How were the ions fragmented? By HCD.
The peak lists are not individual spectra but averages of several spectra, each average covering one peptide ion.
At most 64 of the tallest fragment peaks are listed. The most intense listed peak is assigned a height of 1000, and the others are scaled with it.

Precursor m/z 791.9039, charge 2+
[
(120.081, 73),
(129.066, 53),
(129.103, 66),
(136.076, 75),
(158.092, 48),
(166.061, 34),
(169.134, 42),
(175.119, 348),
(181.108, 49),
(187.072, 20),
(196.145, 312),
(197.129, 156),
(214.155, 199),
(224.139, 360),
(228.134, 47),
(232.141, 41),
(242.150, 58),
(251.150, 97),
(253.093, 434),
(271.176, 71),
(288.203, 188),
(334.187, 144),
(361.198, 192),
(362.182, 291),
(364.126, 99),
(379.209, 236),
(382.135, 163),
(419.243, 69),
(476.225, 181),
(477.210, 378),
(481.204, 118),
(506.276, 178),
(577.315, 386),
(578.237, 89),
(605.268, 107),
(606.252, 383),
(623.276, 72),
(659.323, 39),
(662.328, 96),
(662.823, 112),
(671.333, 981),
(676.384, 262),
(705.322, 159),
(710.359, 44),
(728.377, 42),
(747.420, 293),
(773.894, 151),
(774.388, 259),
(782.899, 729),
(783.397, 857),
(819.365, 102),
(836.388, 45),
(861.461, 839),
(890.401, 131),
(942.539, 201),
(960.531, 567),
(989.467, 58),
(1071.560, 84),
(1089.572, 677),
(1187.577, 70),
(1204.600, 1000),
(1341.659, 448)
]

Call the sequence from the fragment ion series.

Converting the precursor at m/z 791.9039 (2+) to neutral mass gives 1581.793 Da.

y-ion series, C-terminus onward, starting at 19.018 (water plus a proton):
y1 175.119: +156.101 = R
y2 288.203: +113.084 = L/I
y3 419.243: +131.040 = M
y4 506.276: +87.033 = S
y5 577.315: +71.039 = A
y6 676.384: +99.069 = V
y7 747.420: +71.036 = A
y8 861.461: +114.041 = N
y9 960.531: +99.070 = V
y10 1089.572: +129.041 = E
y11 1204.600: +115.028 = D
y12 1341.659: +137.059 = H
What remains between the final y ion and the whole peptide (MH+)? 241.14 = a mass that would fit L/I + Q

b ions, from the N-terminus, starting at a proton (1.007):
b2 242.150: +241.143 = a mass that would fit L/I + Q
b3 379.209: +137.059 = H
b5 623.276: +244.067 = a mass that would fit D + E
b7 836.388: +213.112 = a mass that would fit G + R, or N + V

Result: <241.143>HDEVNAVASMLR, incomplete where a mass is shown. Read L as L or I.

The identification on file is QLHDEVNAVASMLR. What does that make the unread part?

QL weighs 241.143, for the gap of 241.143.
Total: 1581.793 Da calculated, 1581.793 Da from the precursor.

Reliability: 99%
Peak annotations: 158.092 y1-NH3; 175.119 y1; 214.155 a2; 224.139 b2-H2O; 242.150 b2; 251.150 internal LH; 253.093 internal HD; 271.176 y2-NH3; 288.203 y2; 361.198 b3-H2O; 362.182 b3-NH3; 364.126 internal HDE-H2O; 379.209 b3; 382.135 internal HDE; 419.243 y3; 476.225 b4-H2O; 477.210 b4-NH3; 481.204 internal HDEV; 506.276 y4; 577.315 y5; 605.268 b5-H2O; 606.252 b5-NH3; 623.276 b5; 662.328 y12-H2O^2+; 662.823 y12-NH3^2+; 671.333 y12^2+; 676.384 y6; 705.322 b6-NH3; 747.420 y7; 782.899 p-H2O^2+; 783.397 p-NH3^2+; 819.365 b7-NH3; 836.388 b7; 861.461 y8; 890.401 b8-NH3; 960.531 y9; 989.467 b9-NH3; 1071.560 y10-H2O; 1089.572 y10; 1187.577 y11-NH3; 1204.600 y11; 1341.659 y12